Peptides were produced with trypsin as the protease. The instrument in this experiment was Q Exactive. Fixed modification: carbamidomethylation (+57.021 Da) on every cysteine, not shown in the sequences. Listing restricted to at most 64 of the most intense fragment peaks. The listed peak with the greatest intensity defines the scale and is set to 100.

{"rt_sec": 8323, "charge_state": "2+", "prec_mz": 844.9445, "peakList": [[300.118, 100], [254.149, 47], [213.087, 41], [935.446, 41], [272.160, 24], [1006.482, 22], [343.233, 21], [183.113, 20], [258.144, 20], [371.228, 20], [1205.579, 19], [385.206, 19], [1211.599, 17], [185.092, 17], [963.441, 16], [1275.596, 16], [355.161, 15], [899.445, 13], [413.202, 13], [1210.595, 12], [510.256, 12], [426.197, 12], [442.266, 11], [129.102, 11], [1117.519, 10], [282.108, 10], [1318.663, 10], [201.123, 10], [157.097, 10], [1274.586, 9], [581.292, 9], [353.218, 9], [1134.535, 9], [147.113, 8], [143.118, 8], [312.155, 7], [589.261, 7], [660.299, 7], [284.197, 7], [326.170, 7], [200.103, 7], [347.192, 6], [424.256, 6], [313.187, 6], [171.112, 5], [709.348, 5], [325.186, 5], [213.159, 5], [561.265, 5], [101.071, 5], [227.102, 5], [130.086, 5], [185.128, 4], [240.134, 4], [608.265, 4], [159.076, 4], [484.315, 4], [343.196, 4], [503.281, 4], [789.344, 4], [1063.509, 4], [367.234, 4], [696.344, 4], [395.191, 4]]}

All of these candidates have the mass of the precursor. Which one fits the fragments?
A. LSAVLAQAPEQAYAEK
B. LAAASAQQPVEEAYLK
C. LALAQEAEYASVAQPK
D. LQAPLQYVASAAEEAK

Final answer: A, LSAVLAQAPEQAYAEK.

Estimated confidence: 0.99
Peak annotations: Imm-Q (101.07) | y_1-18 (129.10) | y_1-17 (130.09) | y_1 (147.11) | b_2-18 (183.11) | b_2 (201.12) | b_3-18 (254.15) | y_2-18 (258.14) | b_3 (272.16) | int. AVL (284.20) | int. LAQ (313.19) | a_4 (343.23) | y_3 (347.19) | b_4-18 (353.22) | int. PEQ (355.16) | b_4 (371.23) | int. QAPE (426.20) | b_5 (484.32) | y_4 (510.26) | y_5 (581.29) | int. PEQAY (589.26) | int. PEQAYA (660.30) | y_6 (709.35) | y_8 (935.45) | y_9 (1006.48) | y_10-17 (1117.52) | y_10 (1134.54) | y_11 (1205.58) | y_12 (1318.66)
Probable second peptide in the scan: SPDLPDVPTM[+15.9949]DEAGVK [z=2] - b_2 (185.09) | b_3 (300.12) | b_4 (413.20) | y_5 (503.28) | y_9 (963.44) | y_12 (1274.59)